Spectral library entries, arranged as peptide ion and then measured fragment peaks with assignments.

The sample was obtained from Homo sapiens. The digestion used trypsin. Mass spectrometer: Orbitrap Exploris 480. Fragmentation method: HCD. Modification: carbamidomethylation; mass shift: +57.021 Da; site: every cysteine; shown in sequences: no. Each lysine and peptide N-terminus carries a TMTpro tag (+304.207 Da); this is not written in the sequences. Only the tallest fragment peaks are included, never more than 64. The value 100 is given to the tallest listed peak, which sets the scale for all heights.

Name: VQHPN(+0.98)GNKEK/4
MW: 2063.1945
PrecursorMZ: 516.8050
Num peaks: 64
110.071 100 Imm-H
112.087 3
116.070 3
167.081 3
175.119 7
213.087 7 PN(+0.98) internal
221.103 4
230.170 9
232.176 6
235.119 3 HP internal
305.214 16 cleaved tag
321.206 3
323.225 6
335.203 8 b3++
376.287 7 a1
388.287 7
392.735 2
404.282 40 b1
421.308 5
441.243 10 b5++
451.319 18 y1
465.940 13 y7+++
483.814 3
484.316 4
484.777 4
484.817 8
504.346 6 a2
506.835 3 y3++
512.300 3 p-H2O++++
531.337 5
532.340 83 b2
562.350 4 y2-H2O
563.856 2 y4++
580.361 9 y2
591.866 5
592.367 25 y5++
609.829 2
618.339 7
620.346 3
635.359 5
641.405 18 a3
649.381 3
649.881 27 y6++
669.399 23 b3
676.362 4
689.405 3 y7-H2O++
697.905 3
698.407 21 y7++
811.505 2
812.506 4
848.443 3
863.456 4
872.472 4
876.496 3
877.591 4
881.480 3 b5
1022.590 3
1023.592 12
1027.606 5
1075.538 3
1138.619 9
1142.632 5
1235.675 9
1239.689 4
Chance of being right: 0.99